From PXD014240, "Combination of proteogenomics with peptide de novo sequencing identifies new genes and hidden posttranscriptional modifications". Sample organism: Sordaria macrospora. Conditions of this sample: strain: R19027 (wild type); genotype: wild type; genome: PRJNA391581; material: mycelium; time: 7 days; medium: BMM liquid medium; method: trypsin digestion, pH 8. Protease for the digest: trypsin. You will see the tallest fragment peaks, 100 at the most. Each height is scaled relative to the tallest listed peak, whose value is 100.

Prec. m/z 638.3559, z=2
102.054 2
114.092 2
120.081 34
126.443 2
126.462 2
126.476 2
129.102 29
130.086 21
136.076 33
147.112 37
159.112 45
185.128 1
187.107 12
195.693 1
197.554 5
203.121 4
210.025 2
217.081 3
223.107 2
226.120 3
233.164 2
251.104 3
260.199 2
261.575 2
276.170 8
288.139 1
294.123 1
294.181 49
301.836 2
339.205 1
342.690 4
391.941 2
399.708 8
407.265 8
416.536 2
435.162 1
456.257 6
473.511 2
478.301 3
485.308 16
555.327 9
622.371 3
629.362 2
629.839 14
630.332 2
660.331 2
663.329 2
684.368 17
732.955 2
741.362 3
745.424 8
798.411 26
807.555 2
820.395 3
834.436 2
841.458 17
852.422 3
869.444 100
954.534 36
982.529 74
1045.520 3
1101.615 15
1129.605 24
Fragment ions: 147.112: y1+ +K; 294.181: y2+ +F; 407.265: y3+ +L; 478.301: y4+ +A; 456.257: b4+; 555.327: b5+ +V; 684.368: b6+ +E; 342.690: b6++; 798.411: b7+ +N; 399.708: b7++; 869.444: b8+ +A; 982.529: b9+ +L; 1129.605: b10+ +F; 129.102: y1-H2O+; 130.086: y1-NH3+; 276.170: y2-H2O+; 852.422: b8-NH3+; 841.458: a8+; 954.534: a9+; 629.362: p-H2O++; 629.839: p-NH3++; 185.128: AL internal; 102.054: imm. E; 120.081: imm. F
Peptide candidates:
  RAVEVENALFK, probability 99%
Formula: C57H94N16O17
Theoretical neutral mass: 1274.6983 Da
Matched intensity: 73%
Cleavages seen: 7 of 10
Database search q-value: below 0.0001
Protein: Transcription elongation factor (SMACR_05797, A0A8S8ZIT1)
Organism: Sordaria macrospora
Observed mass: 1274.697 Da
Order not shown by the fragments: R1-E4